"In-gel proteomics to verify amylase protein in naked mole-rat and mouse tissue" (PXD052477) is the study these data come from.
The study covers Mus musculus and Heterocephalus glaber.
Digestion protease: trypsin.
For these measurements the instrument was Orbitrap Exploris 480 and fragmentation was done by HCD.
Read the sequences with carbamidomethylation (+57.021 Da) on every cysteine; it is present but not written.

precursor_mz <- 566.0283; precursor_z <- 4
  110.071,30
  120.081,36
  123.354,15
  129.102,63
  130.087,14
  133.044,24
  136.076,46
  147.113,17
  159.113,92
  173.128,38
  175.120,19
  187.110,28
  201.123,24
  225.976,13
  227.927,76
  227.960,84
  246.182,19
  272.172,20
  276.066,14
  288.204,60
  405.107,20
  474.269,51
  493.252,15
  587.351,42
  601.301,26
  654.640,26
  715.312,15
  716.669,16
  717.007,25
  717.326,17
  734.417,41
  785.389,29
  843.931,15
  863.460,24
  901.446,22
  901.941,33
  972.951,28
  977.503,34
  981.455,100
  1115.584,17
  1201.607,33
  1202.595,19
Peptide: ISVCDEDKLSHNEFIGEIR 0.99
Molecular formula: C96H153N27O34S
Explained intensity: 56%
Measured neutral mass: 2260.084 Da
Order not shown by the fragments: E6-L9, S10-H11, G16-E17
Fragment matches:
y16++	981.455
y2	288.204
y4	474.269
y5	587.351
y6	734.417
a2	173.128
imm(F)	120.081
y8	977.503
y10	1201.607
y15++ iso1	901.941
imm(H)	110.071
y16-NH3++	972.951
y16+++	654.640
y10++	601.301
y18+++ iso1	717.007
y7	863.460
imm(C(cam))	133.044
b2	201.123
y15++	901.446
internal CDE	405.107
y1	175.120
y18+++	716.669
y14++	843.931
internal CD	276.066